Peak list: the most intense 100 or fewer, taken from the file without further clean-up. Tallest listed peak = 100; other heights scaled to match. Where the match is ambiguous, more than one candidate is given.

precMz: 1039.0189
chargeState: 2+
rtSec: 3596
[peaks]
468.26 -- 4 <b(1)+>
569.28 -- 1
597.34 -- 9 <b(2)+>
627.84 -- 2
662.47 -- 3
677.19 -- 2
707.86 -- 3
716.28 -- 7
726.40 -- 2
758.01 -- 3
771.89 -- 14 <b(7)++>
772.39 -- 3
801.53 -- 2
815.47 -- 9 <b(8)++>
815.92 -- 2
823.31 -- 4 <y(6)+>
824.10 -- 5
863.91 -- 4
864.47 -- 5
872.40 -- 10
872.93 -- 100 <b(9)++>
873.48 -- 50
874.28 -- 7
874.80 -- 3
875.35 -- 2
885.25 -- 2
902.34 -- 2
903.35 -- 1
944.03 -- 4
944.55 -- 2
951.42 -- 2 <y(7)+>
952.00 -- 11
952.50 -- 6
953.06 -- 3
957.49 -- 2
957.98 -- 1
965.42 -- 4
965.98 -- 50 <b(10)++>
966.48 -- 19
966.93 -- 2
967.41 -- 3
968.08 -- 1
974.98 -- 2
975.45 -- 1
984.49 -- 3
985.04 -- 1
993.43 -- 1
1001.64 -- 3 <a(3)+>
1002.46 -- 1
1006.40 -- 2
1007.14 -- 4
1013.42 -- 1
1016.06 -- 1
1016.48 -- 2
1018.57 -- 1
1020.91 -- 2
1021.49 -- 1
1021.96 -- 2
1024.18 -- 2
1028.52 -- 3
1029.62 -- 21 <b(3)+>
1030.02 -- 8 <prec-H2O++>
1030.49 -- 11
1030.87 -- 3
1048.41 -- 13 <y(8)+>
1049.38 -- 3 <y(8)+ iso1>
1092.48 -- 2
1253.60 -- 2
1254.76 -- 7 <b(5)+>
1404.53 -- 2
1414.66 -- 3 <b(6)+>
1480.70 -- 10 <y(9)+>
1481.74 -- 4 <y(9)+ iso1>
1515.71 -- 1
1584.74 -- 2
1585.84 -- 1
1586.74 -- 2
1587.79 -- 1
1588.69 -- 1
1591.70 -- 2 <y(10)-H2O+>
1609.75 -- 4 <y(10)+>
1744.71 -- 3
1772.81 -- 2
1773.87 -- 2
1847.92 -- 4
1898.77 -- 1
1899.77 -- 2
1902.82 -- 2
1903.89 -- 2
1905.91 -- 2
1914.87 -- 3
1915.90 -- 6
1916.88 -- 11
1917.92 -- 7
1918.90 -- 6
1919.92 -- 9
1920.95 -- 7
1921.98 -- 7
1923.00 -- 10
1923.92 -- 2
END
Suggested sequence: (tmtpro)-YEK(tmtpro)PQC(cam)QSDWQ - 0.99
Chemical formula: C79[13C]14H139N19[15N]4O28S | Monoisotopic mass: 2076.0232 Da | Error: +0.0 ppm | Matched intensity: 45% | Backbone bonds with an ion: 10 of 10 | Precursor neutral mass: 2076.023 Da | Peptide ends: one end was not made by the enzyme

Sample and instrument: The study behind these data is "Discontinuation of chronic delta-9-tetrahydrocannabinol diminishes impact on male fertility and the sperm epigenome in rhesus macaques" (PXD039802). The sample under study is from Macaca mulatta. Sample conditions: run type: fraction series; material: seminal fluid; mixed conditions: pre-THC, moderate THC, heavy THC and post-discontinuation samples plus pooled reference. The protein sample was treated with trypsin for digestion. Source instrument: Orbitrap Fusion. Fragment tolerance: 0.5 m/z.